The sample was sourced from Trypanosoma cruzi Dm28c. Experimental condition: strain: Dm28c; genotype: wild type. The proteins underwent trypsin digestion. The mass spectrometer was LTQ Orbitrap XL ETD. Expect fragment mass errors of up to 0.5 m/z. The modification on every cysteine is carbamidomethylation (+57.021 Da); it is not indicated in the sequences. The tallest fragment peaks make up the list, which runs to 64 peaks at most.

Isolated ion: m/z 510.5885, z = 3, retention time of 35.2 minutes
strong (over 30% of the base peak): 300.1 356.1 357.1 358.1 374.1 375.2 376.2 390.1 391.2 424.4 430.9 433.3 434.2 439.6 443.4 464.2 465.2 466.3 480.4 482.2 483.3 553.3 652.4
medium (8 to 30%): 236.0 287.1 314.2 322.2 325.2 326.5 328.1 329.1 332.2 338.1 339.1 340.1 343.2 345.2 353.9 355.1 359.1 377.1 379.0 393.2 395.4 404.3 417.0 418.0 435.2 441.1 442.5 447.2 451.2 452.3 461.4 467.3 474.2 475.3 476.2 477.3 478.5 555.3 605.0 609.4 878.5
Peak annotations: 553.3 is y4, 652.4 is y5 +V, 461.4 is y8^2 +PTA, 609.4 is b6, 353.9 is b7^2 +P, 878.5 is b9 +TA, 439.6 is b9^2, 395.4 is b8-H2O^2, 322.2 is y2 or b3, 375.2 is y3-H2O or b4-H2O, 393.2 is y3 or b4, 605.0 is y11^2 or b12^2
Best match: LAHATDPTAVCAFR (almost certain)
PTMs: only the fixed ones
Elemental formula: C66H104N20O20S
Calculated mass: 1528.7456 Da
Precursor mass error: -1.3 ppm
Matched intensity: 18%
Bond coverage: 4 of 13
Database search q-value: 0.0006
Residues whose order the peaks leave open: L1-D6, T8-A9, C11-R14